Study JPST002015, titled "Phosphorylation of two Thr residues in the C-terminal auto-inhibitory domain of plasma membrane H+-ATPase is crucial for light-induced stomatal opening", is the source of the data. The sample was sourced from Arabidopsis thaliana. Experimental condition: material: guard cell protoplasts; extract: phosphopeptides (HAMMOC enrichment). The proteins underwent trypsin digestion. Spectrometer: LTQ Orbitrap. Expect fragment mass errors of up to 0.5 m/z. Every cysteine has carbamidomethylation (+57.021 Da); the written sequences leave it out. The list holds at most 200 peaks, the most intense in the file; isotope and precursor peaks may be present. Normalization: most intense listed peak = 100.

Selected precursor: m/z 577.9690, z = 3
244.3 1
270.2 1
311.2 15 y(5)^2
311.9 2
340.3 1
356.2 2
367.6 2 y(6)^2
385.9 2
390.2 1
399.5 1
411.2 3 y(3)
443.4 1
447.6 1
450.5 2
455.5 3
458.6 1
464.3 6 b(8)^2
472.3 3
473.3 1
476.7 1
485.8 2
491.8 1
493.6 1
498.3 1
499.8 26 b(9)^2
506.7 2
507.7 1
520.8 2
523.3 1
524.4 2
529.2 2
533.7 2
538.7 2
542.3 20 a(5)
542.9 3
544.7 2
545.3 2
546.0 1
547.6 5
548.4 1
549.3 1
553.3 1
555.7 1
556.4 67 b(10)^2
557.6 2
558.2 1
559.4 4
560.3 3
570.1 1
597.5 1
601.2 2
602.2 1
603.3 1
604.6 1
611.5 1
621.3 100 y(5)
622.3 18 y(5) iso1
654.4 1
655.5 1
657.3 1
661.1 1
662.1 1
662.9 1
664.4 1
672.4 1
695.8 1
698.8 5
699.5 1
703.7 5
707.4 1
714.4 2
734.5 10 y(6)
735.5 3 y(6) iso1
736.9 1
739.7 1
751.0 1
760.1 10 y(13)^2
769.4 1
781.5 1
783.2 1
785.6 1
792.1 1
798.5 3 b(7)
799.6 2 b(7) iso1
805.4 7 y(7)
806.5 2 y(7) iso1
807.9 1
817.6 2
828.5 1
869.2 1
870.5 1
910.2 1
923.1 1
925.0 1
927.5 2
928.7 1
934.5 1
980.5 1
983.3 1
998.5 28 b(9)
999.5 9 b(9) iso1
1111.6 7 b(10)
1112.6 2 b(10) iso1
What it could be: {"VNLKDDLEAIPLS(ph)PK": "99%"}
Modifications: phosphorylation on S13; Molecular formula: C74H127N18O27P; Theoretical neutral mass: 1730.8856 Da; Intensity explained: 74%; Backbone bonds with an ion: 6 of 14; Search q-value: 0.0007; Measured neutral mass: 1730.885 Da